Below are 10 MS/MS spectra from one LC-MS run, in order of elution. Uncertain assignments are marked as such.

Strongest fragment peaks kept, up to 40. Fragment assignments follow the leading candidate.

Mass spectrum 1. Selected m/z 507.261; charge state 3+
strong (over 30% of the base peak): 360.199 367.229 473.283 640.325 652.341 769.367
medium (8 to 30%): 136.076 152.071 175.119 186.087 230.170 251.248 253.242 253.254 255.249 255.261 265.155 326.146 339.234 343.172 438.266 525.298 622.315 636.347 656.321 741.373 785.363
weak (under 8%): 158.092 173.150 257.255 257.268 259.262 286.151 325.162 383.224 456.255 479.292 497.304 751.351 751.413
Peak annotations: nothing assigned
Shortlist: unknown

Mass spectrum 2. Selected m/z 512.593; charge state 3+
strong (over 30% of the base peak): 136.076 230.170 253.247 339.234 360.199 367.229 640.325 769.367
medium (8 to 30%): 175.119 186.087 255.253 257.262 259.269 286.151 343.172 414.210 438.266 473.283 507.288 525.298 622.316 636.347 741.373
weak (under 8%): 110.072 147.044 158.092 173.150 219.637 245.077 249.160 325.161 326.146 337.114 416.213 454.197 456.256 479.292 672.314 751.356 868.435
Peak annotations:
y1 175.119
y3 360.199
y4 473.283
y5 636.347
b1 367.229
b2 438.266
b2^2+ 219.637
b3 525.298
b4 640.325
b5 769.367
y1-NH3 158.092
y2-NH3 286.151
y3-NH3 343.172
y4-NH3 456.256
b3-H2O 507.288
b4-H2O 622.316
b5-H2O 751.356
a1 339.234
a5 741.373
internal GQ 186.087
internal DE 245.077
immonium H 110.072
immonium Y 136.076
intact tag 230.170
Shortlist:
#1 [+229.1629]-HASDEQYLGQR with an M+3 precursor | 75%
#2 [+229.1629]-HASDEQ[+0.9840]YLGQR with an M+2 precursor | 15%
Deamidation and a 13C precursor both add about 1 Da.

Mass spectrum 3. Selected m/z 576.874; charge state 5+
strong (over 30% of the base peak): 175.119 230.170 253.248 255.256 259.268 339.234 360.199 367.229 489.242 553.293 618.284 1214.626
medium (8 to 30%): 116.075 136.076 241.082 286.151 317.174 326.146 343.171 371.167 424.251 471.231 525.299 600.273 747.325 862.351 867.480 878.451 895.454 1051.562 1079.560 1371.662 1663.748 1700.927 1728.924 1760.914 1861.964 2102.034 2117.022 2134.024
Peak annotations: nothing assigned
Shortlist: unknown

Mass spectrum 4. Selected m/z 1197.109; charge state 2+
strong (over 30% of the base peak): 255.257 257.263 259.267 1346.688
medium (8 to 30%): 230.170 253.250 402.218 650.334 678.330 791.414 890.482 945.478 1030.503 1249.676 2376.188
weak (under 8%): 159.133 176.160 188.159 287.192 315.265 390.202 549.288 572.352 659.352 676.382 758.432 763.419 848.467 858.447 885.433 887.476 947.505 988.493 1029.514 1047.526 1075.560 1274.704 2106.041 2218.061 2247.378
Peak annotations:
y4 676.382
y7 1047.526
y13^2+ 858.447
b1 287.192
b2 402.218
b3 549.288
b4 678.330
b5 791.414
b6 890.482
b7 947.505
b8 1075.560
b10 1346.688
y4-NH3 659.352
y7-H2O 1029.514
y7-NH3 1030.503
a4 650.334
a5 763.419
internal FEL 390.202
intact tag 230.170
Shortlist:
#1 [+229.1629]-GDFELVGQRN[+0.9840]ENQGK[+229.1629]EN | 90%
Formula: C95[13C]8H163N27[15N]2O36

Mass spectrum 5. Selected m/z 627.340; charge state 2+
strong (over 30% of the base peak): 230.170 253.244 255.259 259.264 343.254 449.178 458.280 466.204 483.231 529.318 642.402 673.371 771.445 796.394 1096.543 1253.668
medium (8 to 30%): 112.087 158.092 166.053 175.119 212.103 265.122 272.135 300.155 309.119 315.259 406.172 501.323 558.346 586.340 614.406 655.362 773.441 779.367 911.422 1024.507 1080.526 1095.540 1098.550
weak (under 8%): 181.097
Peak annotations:
y1 175.119
y4 483.231
y7 796.394
y8 911.422
b1 343.254
b2 458.280
b3 529.318
b4 642.402
b5 771.445
y1-NH3 158.092
y2-NH3 272.135
y4-NH3 466.204
y7-NH3 779.367
a1 315.259
a3 501.323
a4 614.406
parent 1253.668
internal DAL 300.155
internal PD[-18.0106]N 309.119
immonium R-NH3 112.087
intact tag 230.170
Shortlist:
#1 [+229.1629]-LDALEPD[-18.0106]NR | 90%
Formula: C51[13C]4H89N14[15N]O18

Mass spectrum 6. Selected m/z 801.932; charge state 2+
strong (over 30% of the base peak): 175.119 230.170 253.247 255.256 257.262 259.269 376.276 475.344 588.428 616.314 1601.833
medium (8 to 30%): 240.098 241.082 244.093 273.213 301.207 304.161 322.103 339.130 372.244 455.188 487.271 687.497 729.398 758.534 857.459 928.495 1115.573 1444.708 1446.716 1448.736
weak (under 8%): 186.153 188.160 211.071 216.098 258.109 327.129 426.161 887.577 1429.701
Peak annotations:
y1 175.119
y2 304.161
y9 1115.573
b1 301.207
b2 372.244
b3 487.271
b4 616.314
b5 729.398
b6 857.459
b7 928.495
a1 273.213
parent 1601.833
intact tag 230.170
Shortlist:
#1 [+229.1629]-AADELQALQEER with an M+1 precursor | 90%
Formula: C64[13C]4H113N18[15N]O25

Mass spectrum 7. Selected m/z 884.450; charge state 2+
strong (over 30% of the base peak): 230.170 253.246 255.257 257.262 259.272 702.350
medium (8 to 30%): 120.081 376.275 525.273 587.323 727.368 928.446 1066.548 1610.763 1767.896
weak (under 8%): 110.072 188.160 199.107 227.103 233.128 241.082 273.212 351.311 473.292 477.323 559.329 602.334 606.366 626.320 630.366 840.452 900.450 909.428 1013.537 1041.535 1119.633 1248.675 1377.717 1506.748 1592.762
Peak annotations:
y1 376.275
y2 525.273
y3 626.320
y4 727.368
y5 840.452
y7 1066.548
b2 587.323
b3 702.350
b5 928.446
b6 1041.535
a2 559.329
a5 900.450
a6 1013.537
parent 1767.896
intact tag 230.170
Shortlist:
#1 [+229.1629]-EK[+100.0160]DPELTTC[+45.9877]K[+229.1629] | 40%
#2 anything else | 60%

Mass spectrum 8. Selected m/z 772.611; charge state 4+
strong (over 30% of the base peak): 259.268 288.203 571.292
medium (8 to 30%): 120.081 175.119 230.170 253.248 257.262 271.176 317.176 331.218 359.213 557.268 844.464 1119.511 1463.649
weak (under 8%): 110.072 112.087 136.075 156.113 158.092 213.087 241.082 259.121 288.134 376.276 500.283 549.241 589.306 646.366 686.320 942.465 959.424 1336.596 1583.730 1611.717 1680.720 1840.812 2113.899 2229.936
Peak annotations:
y1 175.119
y2 288.203
y4 500.283
y7 844.464
b1 359.213
b3 571.292
b4 686.320
b9 1336.596
b12 1611.717
y1-NH3 158.092
y2-NH3 271.176
y8-NH3 942.465
a1 331.218
internal PD 213.087
internal TW 288.134
immonium R-NH3 112.087
immonium F 120.081
immonium Y 136.075
intact tag 230.170
Shortlist:
#1 [+229.1629]-EPDN[+0.9840]RYDSEAGFTETWDSTRPDLR | 75%
#2 [+229.1629]-EPDNRYDSEAGFTETWDSTRPDLR with an M+1 precursor | 5%
#3 anything else | 20%
Deamidation and a 13C precursor both add about 1 Da.

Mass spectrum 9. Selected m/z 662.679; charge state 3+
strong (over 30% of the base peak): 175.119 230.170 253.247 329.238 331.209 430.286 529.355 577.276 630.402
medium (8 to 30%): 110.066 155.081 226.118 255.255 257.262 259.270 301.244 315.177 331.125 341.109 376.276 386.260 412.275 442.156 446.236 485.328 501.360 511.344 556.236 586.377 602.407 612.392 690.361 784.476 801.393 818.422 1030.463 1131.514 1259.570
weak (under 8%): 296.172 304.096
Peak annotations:
y1 175.119
y3 331.209
y4 446.236
y5 577.276
y6 690.361
y7 818.422
y9 1030.463
y10 1131.514
y12 1259.570
b1 329.238
b2 430.286
b3 529.355
b4 630.402
b6 784.476
y7-NH3 801.393
b2-H2O 412.275
b3-H2O 511.344
b4-H2O 612.392
a1 301.244
a3 501.360
a4 602.407
internal PG 155.081
internal PGA 226.118
internal MDG 304.096
internal D[-18.0106]DQ 341.109
internal TD[-18.0106]DQ 442.156
intact tag 230.170
Shortlist:
#1 [+229.1629]-VTVTPGATD[-18.0106]DQIMDGVR | 45%
#2 [+229.1629]-VTVTPGATDD[-18.0106]QIMDGVR | 35%
#3 [+229.1629]-VTVTPGAT[-18.0106]DDQIMDGVR | 5%
The doubt is over which residue is modified.

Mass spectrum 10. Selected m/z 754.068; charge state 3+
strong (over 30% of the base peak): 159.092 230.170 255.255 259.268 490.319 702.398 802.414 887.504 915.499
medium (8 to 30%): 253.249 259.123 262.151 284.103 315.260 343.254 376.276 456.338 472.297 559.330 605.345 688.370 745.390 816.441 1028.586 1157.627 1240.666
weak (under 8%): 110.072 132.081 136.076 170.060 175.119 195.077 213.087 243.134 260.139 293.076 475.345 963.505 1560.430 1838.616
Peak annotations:
y1 376.276
y2 490.319
y3 605.345
y4 702.398
y5 816.441
b1 343.254
b2 472.297
b3 559.330
b4 688.370
b5 745.390
b6 802.414
b7 915.499
b8 1028.586
b9 1157.627
b10-H2O 1240.666
a1 315.260
a7 887.504
internal PN[+0.9840] 213.087
internal IE 243.134
immonium W 159.092
intact tag 230.170
Shortlist:
#1 [+229.1629]-IESEGGLIETWNPN[+0.9840]NK[+229.1629] | 99%
Formula: C94[13C]8H160N22[15N]2O33

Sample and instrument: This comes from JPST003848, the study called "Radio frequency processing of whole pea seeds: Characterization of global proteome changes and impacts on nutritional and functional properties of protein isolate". Sample origin: Lathyrus oleraceus subsp. oleraceus. Yellow pea seeds were treated with radio frequency processing and the protein isolate was analysed by TMT-labelled global proteomics. Runs are fractions of two TMT plexes; the mixed conditions are labelled within each run. Sample details: material: seed protein isolate. Peptides were generated by digestion with trypsin. Source instrument: Q Exactive.